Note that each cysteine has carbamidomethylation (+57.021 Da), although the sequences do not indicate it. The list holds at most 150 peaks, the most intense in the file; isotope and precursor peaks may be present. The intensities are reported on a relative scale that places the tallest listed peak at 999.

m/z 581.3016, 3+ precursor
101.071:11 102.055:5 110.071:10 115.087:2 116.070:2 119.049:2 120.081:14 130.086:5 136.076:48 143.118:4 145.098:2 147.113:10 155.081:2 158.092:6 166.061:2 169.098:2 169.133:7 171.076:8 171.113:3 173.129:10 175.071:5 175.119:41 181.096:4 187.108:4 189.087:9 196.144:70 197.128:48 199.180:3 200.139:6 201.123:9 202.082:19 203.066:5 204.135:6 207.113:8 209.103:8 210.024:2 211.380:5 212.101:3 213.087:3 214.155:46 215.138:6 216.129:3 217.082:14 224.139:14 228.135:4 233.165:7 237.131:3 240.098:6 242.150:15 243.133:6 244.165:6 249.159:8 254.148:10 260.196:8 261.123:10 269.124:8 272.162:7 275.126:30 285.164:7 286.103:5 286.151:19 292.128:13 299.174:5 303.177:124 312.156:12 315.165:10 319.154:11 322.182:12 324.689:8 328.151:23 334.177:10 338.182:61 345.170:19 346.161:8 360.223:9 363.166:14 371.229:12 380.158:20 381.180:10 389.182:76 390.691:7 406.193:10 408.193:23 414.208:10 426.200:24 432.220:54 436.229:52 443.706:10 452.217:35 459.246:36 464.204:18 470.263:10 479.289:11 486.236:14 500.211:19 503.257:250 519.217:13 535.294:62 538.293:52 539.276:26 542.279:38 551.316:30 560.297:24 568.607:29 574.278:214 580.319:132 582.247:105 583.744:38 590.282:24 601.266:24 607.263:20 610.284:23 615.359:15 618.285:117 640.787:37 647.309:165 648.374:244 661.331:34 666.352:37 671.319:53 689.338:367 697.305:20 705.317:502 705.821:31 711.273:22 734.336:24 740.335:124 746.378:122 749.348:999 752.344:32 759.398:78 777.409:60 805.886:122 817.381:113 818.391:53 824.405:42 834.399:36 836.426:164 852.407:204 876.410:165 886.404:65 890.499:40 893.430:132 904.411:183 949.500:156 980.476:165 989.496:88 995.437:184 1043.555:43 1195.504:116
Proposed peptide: HHAITEYIEPYQIK [firm]
Mods: none
Chemical formula: C81H120N20O23
Monoisotopic mass: 1740.8835 Da
Precursor mass error: -0.3 ppm
Cleavages seen: 11 of 13
Protein match: NADH dehydrogenase [ubiquinone] 1 alpha subcomplex subunit 6 (PPAR00522_LOCUS435, A0A7S0UM40)
Position in protein: 94-107
Observed mass: 1740.883 Da
Peak assignments: 147.113 y1, 260.196 y2, 551.316 y4, 648.374 y5, 324.689 y5²⁺, 777.409 y6, 890.499 y7, 275.126 b2, 346.161 b3, 459.246 b4, 560.297 b5, 689.338 b6, 345.170 b6²⁺, 852.407 b7, 130.086 y1-NH3, 371.229 y3-NH3, 759.398 y6-H2O, 328.151 b3-H2O, 542.279 b5-H2O, 671.319 b6-H2O, 834.399 b7-H2O, 824.405 a7, 101.071 Q immonium, 102.055 E immonium, 110.071 H immonium, 136.076 Y immonium

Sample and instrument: The sample analysed here came from Polytomella sp. SAG 198.80. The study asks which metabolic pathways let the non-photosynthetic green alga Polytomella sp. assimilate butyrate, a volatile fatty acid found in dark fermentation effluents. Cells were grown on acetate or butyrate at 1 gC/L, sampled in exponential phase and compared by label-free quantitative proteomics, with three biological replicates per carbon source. Experimental condition: strain: SAG 198.80; material: cells; medium: HBP medium with butyrate (1 gC/L); time: exponential growth phase. The proteins underwent trypsin digestion. Measurements were performed with Q Exactive HF as the instrument.